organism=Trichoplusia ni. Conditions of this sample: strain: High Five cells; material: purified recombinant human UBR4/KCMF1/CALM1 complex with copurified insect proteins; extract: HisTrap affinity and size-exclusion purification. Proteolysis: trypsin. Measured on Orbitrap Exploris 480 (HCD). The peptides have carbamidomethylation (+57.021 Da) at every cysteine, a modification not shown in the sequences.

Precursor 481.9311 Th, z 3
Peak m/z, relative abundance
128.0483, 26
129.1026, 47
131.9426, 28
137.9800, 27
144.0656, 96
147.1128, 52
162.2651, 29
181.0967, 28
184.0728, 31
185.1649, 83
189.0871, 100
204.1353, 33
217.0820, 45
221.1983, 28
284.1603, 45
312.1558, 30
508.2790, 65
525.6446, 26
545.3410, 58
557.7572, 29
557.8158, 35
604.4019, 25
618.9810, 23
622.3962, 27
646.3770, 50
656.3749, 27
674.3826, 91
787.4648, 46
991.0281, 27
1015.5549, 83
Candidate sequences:
  DTLVNNLEELRK [0.99]
Monoisotopic mass: 1442.7729 Da
Precursor error: -1.0 ppm
Share of listed intensity explained: 51%
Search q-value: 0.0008
Measured neutral mass: 1442.771 Da
Residues the ladder does not order: D1-T2, E9-R11
Assignments: y1-H2O (129.1026); y1 (147.1128); a2 (189.0871); b2 (217.0820); b3-H2O (312.1558); y8^2 (508.2790); y4 (545.3410); y9^2 (557.8158); y5-H2O (656.3749); y5 (674.3826); y6 (787.4648); y8 (1015.5549)